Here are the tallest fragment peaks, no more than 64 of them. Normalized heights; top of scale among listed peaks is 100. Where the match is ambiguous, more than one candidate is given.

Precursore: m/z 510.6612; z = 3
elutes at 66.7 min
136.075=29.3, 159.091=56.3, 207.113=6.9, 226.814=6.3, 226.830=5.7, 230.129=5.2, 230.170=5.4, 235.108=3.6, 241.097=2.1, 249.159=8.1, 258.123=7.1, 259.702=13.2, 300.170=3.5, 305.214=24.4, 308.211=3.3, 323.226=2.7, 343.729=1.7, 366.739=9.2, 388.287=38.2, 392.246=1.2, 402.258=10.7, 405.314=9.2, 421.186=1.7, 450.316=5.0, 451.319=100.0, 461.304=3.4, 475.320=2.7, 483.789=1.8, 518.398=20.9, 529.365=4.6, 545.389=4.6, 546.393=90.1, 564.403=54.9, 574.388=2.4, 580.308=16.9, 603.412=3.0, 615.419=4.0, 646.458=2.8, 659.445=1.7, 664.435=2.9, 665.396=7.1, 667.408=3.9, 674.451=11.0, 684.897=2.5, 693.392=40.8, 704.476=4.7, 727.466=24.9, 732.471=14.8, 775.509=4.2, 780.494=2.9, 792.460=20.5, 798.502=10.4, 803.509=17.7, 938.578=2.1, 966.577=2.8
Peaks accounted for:
136.08	imm Y
159.09	imm W
207.11	internal AY-CO
230.13	internal WA-CO
235.11	internal AY
258.12	internal WA
300.17	internal LW
305.21	intact tag
366.74	b3^2+
402.26	b4^2+
405.31	a1
421.19	internal WAY
451.32	y1
483.79	b5^2+
518.40	a2
529.37	b2-NH3
546.39	b2
564.40	y2
704.48	a3
727.47	y3
732.47	b3
775.51	a4
780.49	y4-H2O
798.50	y4
803.51	b4
938.58	a5
966.58	b5
Ranked matches:
  K[TMTpro]LWAYIK[TMTpro]	leaning
  [TMTpro]-KLWAYIK[TMTpro]	doubtful

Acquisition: The protease used was trypsin. For these measurements the instrument was Orbitrap Fusion Lumos.